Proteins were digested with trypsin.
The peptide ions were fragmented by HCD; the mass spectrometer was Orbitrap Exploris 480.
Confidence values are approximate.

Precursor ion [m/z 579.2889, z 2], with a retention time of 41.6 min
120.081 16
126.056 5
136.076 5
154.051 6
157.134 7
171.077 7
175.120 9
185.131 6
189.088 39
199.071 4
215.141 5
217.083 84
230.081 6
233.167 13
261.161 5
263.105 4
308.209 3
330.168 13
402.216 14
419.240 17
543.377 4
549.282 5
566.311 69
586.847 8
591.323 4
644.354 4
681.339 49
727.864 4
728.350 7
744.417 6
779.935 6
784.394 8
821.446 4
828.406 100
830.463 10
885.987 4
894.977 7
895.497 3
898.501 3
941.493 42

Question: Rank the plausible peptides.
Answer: SEIFDFPFR
P(correct): 0.99

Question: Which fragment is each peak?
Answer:
y(1) 175.120
y(3) 419.240
y(4) 566.311
y(5) 681.339
y(6) 828.406
y(7) 941.493
b(2) 217.083
b(3) 330.168
y(3)-NH3 402.216
y(4)-NH3 549.282
b(2)-H2O 199.071
a(2) 189.088
internal-IF-CO 233.167
internal-IF 261.161
internal-FD 263.105
immonium F 120.081

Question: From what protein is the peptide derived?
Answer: Formimidoyltetrahydrofolate cyclodeaminase (GFC01_07390, A0A6N7IPW1, Desulfofundulus thermobenzoicus), residues 2 to 10; the same sequence is also encoded elsewhere (other genes: 1).

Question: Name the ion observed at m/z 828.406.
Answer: Assignment for m/z 828.406: y(6), i.e. the last 6 residues (FDFPFR), charge 1+.

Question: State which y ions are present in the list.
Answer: y1, y3, y4, y5, y6 and y7.